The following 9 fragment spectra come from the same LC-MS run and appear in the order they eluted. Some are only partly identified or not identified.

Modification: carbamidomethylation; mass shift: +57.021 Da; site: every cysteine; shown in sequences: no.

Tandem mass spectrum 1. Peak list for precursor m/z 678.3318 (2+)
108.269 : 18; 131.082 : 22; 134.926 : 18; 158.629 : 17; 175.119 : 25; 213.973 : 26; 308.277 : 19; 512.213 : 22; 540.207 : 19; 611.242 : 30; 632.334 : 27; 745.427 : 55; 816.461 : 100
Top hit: SAEDHAIQTVER, 90%
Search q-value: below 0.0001
Marked peaks: a2 (131.082), y1 (175.119), a5 (512.213), b5 (540.207), b6 (611.242), y5 (632.334), y6 (745.427), y7 (816.461)

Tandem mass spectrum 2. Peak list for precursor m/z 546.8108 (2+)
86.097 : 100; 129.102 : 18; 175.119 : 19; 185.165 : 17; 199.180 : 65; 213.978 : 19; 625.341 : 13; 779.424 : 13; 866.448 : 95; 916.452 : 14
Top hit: IISGPEIHAR, 90%
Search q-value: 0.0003
Marked peaks: imm(L/I) (86.097), y1 (175.119), a2 (199.180), y5 (625.341), y7 (779.424), y8 (866.448)

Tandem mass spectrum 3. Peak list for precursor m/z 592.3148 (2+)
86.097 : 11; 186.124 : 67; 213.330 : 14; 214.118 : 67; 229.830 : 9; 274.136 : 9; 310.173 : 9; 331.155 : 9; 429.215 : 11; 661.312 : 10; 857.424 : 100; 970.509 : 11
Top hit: NVLPVHGEYR, 90%
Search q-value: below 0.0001
Marked peaks: imm(L/I) (86.097), a2 (186.124), b2 (214.118), b3-NH3 (310.173), y5 2+ (331.155), y7 2+ (429.215), y7 (857.424), y8 (970.509)

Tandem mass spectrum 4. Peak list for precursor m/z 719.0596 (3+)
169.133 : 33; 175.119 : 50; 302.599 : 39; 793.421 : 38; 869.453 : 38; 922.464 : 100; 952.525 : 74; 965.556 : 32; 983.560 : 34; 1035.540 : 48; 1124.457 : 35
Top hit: QRGITINISHIEYETPKR, 90%
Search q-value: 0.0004 | Protein: Elongation factor Tu (tuf, A0ACD4B3X4)
Marked peaks: y1 (175.119), y6 (793.421), b15-H2O 2+ (869.453), y7 (922.464), b9-H2O (965.556), b9 (983.560), y8 (1035.540)

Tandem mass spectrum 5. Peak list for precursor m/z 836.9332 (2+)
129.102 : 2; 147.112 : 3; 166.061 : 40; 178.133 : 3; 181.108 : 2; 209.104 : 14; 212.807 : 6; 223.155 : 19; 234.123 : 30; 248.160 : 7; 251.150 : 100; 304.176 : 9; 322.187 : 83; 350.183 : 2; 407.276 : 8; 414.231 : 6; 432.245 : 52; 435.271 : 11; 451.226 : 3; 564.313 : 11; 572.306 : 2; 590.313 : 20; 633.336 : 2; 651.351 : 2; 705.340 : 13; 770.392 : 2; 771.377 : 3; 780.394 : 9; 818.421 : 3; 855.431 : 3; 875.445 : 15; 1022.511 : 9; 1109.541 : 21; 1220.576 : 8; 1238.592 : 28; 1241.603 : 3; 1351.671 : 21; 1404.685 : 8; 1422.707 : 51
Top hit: IHAIESFGIDGTPSTK, 99%
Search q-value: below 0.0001 | Protein: Large ribosomal subunit protein uL4 (rplD, A0A4Y4B138)
Marked peaks: y1-H2O (129.102), y1 (147.112), int(HA-CO) (181.108), int(HA) (209.104), a2 (223.155), y2 (248.160), b2 (251.150), b3-H2O (304.176), b3 (322.187), a4 (407.276), y4-H2O (414.231), y4 (432.245), b4 (435.271), int(HAIE) (451.226), b5 (564.313), y6-H2O (572.306), y6 (590.313), b6-H2O (633.336), b6 (651.351), y7 (705.340), y15-H2O 2+ (771.377), y15 2+ (780.394), y8 (818.421), b8 (855.431), y9 (875.445), y10 (1022.511), y11 (1109.541), y12-H2O (1220.576), y12 (1238.592), b12 (1241.603), y13 (1351.671), y14-H2O (1404.685), y14 (1422.707)

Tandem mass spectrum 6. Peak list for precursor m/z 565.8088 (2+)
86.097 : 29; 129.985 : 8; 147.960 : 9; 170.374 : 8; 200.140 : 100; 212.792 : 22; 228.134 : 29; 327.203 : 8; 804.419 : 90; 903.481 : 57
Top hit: NLVGAFWAPR, 60%
Marked peaks: imm(L/I) (86.097), a2 (200.140), b2 (228.134), b3 (327.203), y7 (804.419), y8 (903.481)

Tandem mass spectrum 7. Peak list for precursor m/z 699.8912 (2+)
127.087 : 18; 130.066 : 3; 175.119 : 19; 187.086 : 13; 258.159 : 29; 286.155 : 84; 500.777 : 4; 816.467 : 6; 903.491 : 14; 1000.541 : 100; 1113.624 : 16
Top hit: VWLPSGGSLVIDR, 90%
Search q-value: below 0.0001
Marked peaks: y1 (175.119), a2 (258.159), b2 (286.155), y10 2+ (500.777), y8 (816.467), y9 (903.491), y10 (1000.541), y11 (1113.624)

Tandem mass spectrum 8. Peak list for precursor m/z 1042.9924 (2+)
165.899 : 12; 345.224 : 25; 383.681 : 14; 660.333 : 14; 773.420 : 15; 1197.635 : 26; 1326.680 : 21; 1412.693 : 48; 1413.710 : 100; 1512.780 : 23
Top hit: NDTDQVSEFYLLAEDGLR, 60%
Marked peaks: y3 (345.224), y6 (660.333), y7 (773.420), y12 (1412.693)

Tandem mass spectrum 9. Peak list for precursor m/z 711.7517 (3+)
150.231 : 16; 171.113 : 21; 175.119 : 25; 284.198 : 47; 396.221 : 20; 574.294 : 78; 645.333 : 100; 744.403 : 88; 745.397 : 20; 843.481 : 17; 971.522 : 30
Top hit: GLLVGVALTAPVAGAVVAAAQER, 90%
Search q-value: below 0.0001
Marked peaks: b2 (171.113), y1 (175.119), b3 (284.198), y5 (574.294), y6 (645.333), y7 (744.403), y8 (843.481), y10 (971.522)

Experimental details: Sample species: Microbacterium sp. Conditions of this sample: strain: Viu2A. The protein sample was treated with trypsin for digestion. The data come from Q Exactive HF.